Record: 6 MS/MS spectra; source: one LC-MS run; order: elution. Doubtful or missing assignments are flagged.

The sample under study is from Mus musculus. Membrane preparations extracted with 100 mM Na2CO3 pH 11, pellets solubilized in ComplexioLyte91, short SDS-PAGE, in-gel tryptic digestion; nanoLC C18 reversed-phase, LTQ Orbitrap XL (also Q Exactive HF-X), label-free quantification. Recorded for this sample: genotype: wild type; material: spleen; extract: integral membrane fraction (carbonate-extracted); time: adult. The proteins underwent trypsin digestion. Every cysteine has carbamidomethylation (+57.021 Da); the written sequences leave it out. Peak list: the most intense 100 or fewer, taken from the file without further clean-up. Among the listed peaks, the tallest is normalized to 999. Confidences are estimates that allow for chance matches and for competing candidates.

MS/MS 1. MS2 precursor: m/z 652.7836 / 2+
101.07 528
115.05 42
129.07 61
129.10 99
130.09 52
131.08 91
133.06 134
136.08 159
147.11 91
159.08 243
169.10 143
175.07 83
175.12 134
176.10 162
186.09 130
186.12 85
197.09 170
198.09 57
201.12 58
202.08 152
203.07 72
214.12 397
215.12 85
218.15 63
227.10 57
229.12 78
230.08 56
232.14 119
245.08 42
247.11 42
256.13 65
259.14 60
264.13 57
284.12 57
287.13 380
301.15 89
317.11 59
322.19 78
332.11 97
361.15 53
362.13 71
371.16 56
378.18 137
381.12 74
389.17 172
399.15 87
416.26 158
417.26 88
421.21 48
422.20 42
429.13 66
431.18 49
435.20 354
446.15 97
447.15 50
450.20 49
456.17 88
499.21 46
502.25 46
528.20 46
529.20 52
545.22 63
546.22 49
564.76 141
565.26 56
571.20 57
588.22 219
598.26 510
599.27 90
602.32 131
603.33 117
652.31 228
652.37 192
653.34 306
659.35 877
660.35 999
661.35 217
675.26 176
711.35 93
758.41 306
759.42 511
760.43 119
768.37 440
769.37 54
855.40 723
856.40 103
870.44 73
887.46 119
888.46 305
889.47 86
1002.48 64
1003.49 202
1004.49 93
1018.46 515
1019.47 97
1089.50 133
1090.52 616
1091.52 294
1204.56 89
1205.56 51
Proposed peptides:
1. SSVDIQSPEGGDN - 90%
Share of listed intensity explained: 11%
Backbone bonds with an ion: 7 of 12
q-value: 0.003
From protein: Glycophorin-A (Gypa, P14220)
Stretches of unproven order: V3-D4, P8-E9, G10-D12
Matched peaks:
y1 133.06
y4 362.13
y6 588.22
y7 675.26
b2 175.07
b4 389.17
b5 502.25
y1-H2O 115.05
y2-H2O 230.08
y6-NH3 571.20
b3-H2O 256.13
b4-H2O 371.16
imm. Q 101.07

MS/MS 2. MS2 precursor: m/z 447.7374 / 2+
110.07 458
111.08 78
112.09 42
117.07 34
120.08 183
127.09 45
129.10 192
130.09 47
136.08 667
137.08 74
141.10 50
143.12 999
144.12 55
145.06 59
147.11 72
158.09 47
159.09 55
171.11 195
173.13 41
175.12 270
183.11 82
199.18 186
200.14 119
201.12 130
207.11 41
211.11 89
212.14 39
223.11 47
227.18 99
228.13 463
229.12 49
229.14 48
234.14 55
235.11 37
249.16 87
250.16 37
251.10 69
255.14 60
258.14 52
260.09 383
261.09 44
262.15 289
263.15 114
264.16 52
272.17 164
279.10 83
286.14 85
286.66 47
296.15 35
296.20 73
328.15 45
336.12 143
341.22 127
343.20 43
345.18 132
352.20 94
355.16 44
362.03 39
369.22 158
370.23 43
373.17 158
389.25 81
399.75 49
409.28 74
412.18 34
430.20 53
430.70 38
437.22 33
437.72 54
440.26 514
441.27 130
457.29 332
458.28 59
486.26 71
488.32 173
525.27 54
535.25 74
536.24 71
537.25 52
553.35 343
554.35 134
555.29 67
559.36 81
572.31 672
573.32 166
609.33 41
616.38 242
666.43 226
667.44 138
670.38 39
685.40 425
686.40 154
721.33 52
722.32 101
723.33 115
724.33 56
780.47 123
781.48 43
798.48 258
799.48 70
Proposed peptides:
1. [+27.9949]-SYGAVTLR - 60%
2. S[+27.9949]YGAVTLR - 10%
The doubt is over which residue is modified.
Matched peaks under the best match:
y1 175.12
y3 389.25
y4 488.32
y5 559.36
y6 616.38
b2 279.10
b3 336.12
y1-NH3 158.09
a2 251.10
imm. R-NH3 112.09
imm. Y 136.08
imm. Y 13C 137.08

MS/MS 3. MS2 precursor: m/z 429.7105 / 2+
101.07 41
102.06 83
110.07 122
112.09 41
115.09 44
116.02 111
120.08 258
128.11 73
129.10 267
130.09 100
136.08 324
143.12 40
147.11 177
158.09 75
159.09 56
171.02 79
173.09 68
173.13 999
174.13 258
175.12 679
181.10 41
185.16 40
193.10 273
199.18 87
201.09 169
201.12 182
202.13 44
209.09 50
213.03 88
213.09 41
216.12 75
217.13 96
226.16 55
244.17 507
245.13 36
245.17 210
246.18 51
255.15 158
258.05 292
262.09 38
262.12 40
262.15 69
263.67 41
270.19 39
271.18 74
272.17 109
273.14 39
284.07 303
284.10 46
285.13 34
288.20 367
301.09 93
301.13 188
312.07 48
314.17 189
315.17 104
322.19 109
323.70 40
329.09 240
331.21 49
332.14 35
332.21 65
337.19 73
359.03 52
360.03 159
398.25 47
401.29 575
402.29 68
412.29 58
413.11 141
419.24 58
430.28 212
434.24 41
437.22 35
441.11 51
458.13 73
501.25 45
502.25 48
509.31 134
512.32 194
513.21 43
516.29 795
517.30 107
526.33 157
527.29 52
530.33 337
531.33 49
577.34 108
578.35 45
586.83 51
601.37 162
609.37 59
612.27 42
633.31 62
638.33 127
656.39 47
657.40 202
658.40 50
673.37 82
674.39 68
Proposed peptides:
1. CN[-17.0265]AELLR - 90%
Share of listed intensity explained: 28%
Backbone bonds with an ion: 5 of 6
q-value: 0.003
From protein: T-cell immunoglobulin and mucin domain-containing protein 4 (Timd4, Q6U7R4)
Stretches of unproven order: C1-N2
Matched peaks:
y1 175.12
y2 288.20
y3 401.29
y4 530.33
y5 601.37
b2 258.05
b3 329.09
b4 458.13
y1-NH3 158.09
y2-H2O 270.19
y2-NH3 271.18
y4-H2O 512.32
b3-NH3 312.07
b4-NH3 441.11
a3 301.09
int AEL 314.17
imm. E 102.06
imm. R-NH3 112.09
y3 13C 402.29
y4 13C 531.33

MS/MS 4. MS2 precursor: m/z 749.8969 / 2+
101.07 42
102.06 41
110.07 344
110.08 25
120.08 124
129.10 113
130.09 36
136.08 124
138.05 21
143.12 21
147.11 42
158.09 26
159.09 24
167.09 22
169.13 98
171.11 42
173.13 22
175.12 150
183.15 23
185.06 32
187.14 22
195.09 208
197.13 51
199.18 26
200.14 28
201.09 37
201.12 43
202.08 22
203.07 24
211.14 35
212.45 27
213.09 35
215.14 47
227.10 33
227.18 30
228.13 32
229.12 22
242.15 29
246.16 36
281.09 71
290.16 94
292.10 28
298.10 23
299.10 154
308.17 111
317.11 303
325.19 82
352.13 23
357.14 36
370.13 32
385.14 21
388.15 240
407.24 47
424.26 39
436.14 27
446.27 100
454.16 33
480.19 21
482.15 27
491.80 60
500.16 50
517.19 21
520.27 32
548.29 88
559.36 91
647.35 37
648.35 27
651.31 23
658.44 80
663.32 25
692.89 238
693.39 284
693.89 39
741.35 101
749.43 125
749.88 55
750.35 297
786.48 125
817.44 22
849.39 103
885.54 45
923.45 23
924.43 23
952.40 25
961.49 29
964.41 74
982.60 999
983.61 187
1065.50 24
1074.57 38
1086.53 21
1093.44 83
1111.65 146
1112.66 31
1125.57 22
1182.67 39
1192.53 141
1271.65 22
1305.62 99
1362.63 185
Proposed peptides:
1. [+27.9949]-SSNAEPVQVLSIAR - 65%
2. S[+27.9949]SNAEPVQVLSIAR - 10%
3. SS[+27.9949]NAEPVQVLSIAR - 10%
The doubt is over which residue is modified.
From protein: Chymopasin (Ctrl, Q9ER05)
Matched peaks under the best match:
y1 175.12
y2 246.16
y4 446.27
y5 559.36
y7 786.48
y8 885.54
y9 982.60
y9 2+ 491.80
y10 1111.65
y11 1182.67
b2 203.07
b3 317.11
b4 388.15
b5 517.19
y1-NH3 158.09
b2-H2O 185.06
b3-H2O 299.10
b4-H2O 370.13
b5-NH3 500.16
int PVQ 325.19
int PVQV 424.26
imm. Q 101.07
imm. E 102.06
y9 13C 983.61

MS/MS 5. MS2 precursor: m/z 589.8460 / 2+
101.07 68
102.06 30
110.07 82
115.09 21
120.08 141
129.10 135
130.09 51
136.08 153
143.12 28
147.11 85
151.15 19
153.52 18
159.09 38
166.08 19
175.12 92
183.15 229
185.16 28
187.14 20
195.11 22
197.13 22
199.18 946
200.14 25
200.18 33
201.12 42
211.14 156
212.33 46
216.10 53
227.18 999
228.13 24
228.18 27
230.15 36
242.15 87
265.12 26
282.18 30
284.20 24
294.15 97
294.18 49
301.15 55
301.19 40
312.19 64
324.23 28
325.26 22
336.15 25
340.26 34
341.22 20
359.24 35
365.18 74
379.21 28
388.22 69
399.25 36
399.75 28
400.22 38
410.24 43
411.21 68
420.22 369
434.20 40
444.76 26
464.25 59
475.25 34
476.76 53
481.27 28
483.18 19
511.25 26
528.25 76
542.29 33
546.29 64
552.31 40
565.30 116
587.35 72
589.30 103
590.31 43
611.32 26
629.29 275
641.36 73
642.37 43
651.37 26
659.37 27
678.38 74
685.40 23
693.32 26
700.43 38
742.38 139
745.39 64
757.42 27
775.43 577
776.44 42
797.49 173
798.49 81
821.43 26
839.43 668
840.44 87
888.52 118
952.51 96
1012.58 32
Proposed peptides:
1. LLLPLTYAM[+15.9949]K - 99%
Share of listed intensity explained: 72%
Backbone bonds with an ion: 8 of 9
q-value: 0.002
From protein: Cytochrome c1, heme protein, mitochondrial (Cyc1, Q9D0M3)
Stretches of unproven order: none
Matched peaks:
y1 147.11
y2 294.15
y3 365.18
y4 528.25
y5 629.29
y6 742.38
y7 839.43
y7 2+ 420.22
y8 952.51
y8 2+ 476.76
b2 227.18
b3 340.26
y1-H2O 129.10
y1-NH3 130.09
y2-CH4SO 230.15
y3-CH4SO 301.19
y4-CH4SO 464.25
y5-CH4SO 565.30
y6-CH4SO 678.38
y7-CH4SO 775.43
y7-H2O 821.43
y7-CH4SO 2+ 388.22
y7-H2O 2+ 411.21
y8-CH4SO 2+ 444.76
a2 199.18
int LP-CO 183.15
int LP 211.14
int TY 265.12
int PLT-H2O 294.18
int PLT 312.19
int LLP 324.23
int TYA 336.15
int PLTY 475.25
int PLTYA 546.29
int PLTYAM[+15.9949] 693.32
imm. Y 136.08
a2 13C 200.18
y7-CH4SO 13C 776.44
y7 13C 840.44

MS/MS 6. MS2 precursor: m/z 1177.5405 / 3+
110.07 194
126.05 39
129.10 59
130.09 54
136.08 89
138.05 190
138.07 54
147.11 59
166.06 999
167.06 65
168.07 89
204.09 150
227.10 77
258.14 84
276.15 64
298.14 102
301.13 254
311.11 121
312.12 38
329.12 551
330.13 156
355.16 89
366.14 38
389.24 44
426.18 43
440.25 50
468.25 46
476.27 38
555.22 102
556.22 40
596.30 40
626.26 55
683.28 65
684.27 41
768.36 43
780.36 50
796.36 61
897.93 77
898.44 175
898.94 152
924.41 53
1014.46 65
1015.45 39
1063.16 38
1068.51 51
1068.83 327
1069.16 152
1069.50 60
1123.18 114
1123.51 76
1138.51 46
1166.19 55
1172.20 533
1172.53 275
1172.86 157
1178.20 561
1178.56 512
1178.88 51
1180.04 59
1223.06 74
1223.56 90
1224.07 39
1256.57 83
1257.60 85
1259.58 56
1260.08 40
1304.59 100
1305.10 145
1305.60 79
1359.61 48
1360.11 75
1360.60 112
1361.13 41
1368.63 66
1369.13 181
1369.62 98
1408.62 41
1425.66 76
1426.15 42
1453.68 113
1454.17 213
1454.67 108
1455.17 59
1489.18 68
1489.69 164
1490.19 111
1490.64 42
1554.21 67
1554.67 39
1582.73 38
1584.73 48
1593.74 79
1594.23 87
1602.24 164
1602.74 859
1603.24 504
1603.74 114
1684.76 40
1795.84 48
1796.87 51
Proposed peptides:
1. [+27.9949]-HYPEAGIQYSSTTTGDGRPLDIEFSGSCSLEK - 90%
Share of listed intensity explained: 34%
Backbone bonds with an ion: 16 of 31
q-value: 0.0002
From protein: NADH dehydrogenase [ubiquinone] 1 alpha subcomplex subunit 10, mitochondrial (Ndufa10, Q99LC3)
Stretches of unproven order: Y9-D16, G17-D21, I22-E23, F24-S25, G26-C28
Matched peaks:
y1 147.11
y2 276.15
y3 389.24
y4 476.27
y7 780.36
y9 1014.46
y11 1256.57
y16 2+ 897.93
b1 166.06
b2 329.12
b3 426.18
b4 555.22
b5 626.26
b6 683.28
b7 796.36
b8 924.41
y1-H2O 129.10
y1-NH3 130.09
y2-H2O 258.14
y25-NH3 2+ 1359.61
b2-H2O 311.11
a1 138.07
a2 301.13
a7 768.36
int PEA 298.14
int PEAG 355.16
int PEAGIQ 596.30
imm. H 110.07
imm. Y 136.08
b1 13C 167.06
b2-H2O 13C 312.12
b2 13C 330.13
b4 13C 556.22
b6 13C 684.27
y9 13C 1015.45
y25-NH3 2+ 13C 1360.11
y25-NH3 2+ 13C2 1360.60